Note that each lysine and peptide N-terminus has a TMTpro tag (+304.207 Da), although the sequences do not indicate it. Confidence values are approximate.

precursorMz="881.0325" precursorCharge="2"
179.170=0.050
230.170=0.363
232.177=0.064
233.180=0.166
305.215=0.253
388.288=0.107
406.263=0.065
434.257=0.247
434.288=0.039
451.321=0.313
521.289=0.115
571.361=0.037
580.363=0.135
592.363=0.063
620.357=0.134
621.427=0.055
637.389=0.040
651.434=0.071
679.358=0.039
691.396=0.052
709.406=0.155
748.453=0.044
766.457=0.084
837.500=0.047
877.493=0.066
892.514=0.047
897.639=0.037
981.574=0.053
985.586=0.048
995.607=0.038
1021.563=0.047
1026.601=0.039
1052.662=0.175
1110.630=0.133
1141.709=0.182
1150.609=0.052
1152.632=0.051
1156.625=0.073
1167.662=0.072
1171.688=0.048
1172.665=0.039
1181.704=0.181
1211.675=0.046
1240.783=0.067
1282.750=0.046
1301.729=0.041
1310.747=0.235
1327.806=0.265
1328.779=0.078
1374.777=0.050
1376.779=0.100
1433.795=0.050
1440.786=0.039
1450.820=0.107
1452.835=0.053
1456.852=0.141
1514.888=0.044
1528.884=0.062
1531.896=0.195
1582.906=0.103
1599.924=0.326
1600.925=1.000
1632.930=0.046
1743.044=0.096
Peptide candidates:
1) ESVKEEK (very strong, 98%)
Cleavages seen: 6 of 6; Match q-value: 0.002; Neutral mass: 1760.050 Da; Order taken from the database: none
Assigned peaks:
305.215: tag ion
406.263: a1
434.257: b1
451.321: y1
521.289: b2
571.361: y4++
580.363: y2
592.363: a3
620.357: b3
691.396: y3-H2O
709.406: y3
748.453: SVKE internal
1052.662: b4
1141.709: y4
1181.704: b5
1240.783: y5
1282.750: a6
1310.747: b6
1327.806: y6

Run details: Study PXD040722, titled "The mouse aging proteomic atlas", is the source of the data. The sample analysed here came from Mus musculus. Proteins were digested with trypsin. Source instrument: Orbitrap Fusion Lumos.